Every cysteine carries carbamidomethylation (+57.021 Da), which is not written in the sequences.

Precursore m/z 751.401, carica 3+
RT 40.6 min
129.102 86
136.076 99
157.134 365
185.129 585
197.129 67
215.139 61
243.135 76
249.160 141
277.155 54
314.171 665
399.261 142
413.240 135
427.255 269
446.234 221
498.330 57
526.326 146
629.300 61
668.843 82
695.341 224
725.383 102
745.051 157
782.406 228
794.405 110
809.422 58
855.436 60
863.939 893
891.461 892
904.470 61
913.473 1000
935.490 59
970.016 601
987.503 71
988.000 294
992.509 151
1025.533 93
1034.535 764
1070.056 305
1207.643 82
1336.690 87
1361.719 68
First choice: LAEIVYNIESKTPVSSCTIK
Confidence: 99%
PTMs: only the fixed ones
Elemental formula: C99H166N24O33S
Residues whose order the peaks leave open: S10-K11, S15-K20
Assigned peaks:
129.102 → y1-H2O
136.076 → immonium Y
157.134 → a2
185.129 → b2
197.129 → internal PV
215.139 → internal TI
243.135 → internal EI
314.171 → b3
399.261 → a4
413.240 → internal AEIV
427.255 → b4
446.234 → y8++
498.330 → a5
526.326 → b5
668.843 → y12++
695.341 → y6
725.383 → y13++
782.406 → y14++
794.405 → y7
863.939 → y15++
891.461 → y8
904.470 → y16-H2O++
913.473 → y16++
970.016 → y17++
988.000 → b18-H2O++
992.509 → y9
1025.533 → y18-H2O++
1034.535 → y18++
1070.056 → y19++
1207.643 → y11
1336.690 → y12

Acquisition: Experimental condition: run type: standard. Fragmentation = HCD. No biological sample was used; the peptides were synthesised.